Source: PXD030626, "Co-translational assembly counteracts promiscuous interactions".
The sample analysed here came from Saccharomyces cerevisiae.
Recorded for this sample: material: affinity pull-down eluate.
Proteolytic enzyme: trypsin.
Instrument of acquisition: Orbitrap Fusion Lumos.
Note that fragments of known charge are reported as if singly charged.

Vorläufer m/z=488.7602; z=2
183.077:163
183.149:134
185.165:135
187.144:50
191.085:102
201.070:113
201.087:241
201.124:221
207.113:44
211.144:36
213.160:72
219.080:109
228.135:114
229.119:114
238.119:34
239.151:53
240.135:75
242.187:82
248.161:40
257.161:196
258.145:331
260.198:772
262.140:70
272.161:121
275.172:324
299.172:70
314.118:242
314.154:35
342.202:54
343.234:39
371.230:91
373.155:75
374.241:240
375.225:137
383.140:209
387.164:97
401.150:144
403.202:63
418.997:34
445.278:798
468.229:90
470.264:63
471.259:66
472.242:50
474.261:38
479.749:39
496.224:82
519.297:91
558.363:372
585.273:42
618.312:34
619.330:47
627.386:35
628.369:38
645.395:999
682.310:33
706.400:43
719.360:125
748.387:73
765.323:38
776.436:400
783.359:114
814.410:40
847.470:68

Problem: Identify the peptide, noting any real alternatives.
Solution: EAMSIAVQK - confident, 99%

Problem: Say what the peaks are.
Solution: b2-H2O+ (183.077), internal MS-CO (191.085), internal MS-H2O (201.070), b2+ (201.087), internal SI (201.124), internal MS (219.080), internal VQ (228.135), y2-H2O+ (257.161), y2-NH3+ (258.145), internal SIA (272.161), y2+ (275.172), internal AVQ (299.172), b3-H2O+ (314.118), internal SIAV (371.230), y3+ (374.241), b4-H2O+ (401.150), internal AMSI (403.202), y4+ (445.278), y5+ (558.363), b6-H2O+ (585.273), y6-H2O+ (627.386), y6-NH3+ (628.369), y6+ (645.395), y7+ (776.436), y8+ (847.470)

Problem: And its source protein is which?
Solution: Elongator complex protein 1 (IKI3, Q06706), residues 1066 to 1074.